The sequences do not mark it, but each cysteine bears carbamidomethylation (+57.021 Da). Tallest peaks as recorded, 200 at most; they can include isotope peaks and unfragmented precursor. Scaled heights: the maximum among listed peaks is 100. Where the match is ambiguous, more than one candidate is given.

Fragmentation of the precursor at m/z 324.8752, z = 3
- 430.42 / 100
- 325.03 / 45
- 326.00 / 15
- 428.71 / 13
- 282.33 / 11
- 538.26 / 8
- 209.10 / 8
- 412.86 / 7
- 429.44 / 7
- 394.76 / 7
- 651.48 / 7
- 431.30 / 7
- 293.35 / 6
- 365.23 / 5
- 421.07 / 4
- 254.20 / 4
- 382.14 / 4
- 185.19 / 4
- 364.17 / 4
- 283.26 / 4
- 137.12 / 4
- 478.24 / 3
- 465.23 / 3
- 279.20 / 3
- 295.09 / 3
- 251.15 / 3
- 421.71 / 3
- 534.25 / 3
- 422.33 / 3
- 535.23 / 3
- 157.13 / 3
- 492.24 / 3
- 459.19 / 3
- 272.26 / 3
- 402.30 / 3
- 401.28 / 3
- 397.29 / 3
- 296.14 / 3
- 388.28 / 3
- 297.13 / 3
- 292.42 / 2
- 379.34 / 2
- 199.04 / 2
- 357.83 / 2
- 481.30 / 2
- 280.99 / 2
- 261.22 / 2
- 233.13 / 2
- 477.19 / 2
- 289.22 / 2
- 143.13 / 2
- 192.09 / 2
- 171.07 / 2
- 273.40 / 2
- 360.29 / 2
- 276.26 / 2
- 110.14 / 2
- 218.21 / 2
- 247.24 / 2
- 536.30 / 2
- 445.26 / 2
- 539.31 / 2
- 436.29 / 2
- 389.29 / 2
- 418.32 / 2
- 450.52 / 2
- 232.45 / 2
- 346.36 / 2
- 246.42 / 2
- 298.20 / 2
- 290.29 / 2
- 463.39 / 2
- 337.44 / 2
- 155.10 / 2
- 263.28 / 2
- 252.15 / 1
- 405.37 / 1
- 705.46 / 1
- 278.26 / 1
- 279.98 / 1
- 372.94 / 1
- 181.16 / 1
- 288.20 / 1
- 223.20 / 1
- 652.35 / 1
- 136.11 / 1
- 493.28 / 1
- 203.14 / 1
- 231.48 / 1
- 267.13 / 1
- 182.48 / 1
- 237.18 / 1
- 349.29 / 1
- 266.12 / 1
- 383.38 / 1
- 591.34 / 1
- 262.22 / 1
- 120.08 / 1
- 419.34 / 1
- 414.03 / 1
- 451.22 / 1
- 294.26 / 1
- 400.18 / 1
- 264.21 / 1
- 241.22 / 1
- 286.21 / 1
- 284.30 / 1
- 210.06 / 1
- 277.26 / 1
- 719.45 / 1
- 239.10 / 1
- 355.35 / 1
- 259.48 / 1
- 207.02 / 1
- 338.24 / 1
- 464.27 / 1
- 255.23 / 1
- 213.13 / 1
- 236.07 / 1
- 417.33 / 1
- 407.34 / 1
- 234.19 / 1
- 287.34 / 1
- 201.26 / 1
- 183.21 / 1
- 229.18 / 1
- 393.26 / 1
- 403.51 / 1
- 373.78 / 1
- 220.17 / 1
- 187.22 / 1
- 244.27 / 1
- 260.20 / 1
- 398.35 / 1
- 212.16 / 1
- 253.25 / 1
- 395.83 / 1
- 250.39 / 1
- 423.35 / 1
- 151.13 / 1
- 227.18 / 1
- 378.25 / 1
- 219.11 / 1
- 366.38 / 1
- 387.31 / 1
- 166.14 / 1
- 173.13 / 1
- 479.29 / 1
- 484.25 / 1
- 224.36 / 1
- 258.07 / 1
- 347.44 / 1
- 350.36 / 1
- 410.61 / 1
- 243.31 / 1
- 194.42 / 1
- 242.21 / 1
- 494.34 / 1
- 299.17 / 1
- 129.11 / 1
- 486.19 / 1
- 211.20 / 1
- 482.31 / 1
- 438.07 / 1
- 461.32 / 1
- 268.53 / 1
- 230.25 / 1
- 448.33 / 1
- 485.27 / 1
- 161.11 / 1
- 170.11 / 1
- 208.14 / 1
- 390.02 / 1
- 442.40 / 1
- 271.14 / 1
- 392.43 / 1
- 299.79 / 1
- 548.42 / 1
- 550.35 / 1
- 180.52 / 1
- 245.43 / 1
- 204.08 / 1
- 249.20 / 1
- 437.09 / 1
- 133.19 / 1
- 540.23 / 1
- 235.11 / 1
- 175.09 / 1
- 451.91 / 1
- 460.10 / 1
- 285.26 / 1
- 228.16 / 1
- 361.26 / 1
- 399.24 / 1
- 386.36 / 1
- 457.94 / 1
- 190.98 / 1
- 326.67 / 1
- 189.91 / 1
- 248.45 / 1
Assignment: LAHLGVQVK[+8.0142] (0.99)
PTMs: a heavy SILAC label on K9
Precursor mass error: +3.1 ppm
Matched intensity: 29%
Bond coverage: 7 of 8
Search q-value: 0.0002
From protein: Dolichyl-diphosphooligosaccharide--protein glycosyltransferase subunit 1 (RPN1, P04843)
Position in protein: 81-89
Protein's organism: Homo sapiens
Measured neutral mass: 971.604 Da
Residues the ladder does not order: V8-K9
Marked peaks: 430.42 y8^2, 538.26 y5, 394.76 y7^2, 651.48 y6, 254.20 y2, 382.14 y3, 185.19 b2, 157.13 a2, 492.24 b5, 481.30 y4, 539.31 y5 M+1, 652.35 y6 M+1, 482.31 y4 M+1

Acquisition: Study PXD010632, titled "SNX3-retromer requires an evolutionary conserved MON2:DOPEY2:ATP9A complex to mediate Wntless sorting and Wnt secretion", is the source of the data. Sampled organism(s): Homo sapiens. Experimental condition: strain: RPE-1; material: cell lysate; extract: GFP nanotrap immunoprecipitation; silac channels: GFP (light), GFP-SNX3 (medium), GFP-SNX12 (heavy). Digestion enzyme: trypsin. The mass spectrometer used was LTQ Orbitrap Velos, with CID as the fragmentation method. Fragment tolerance: 0.5 m/z.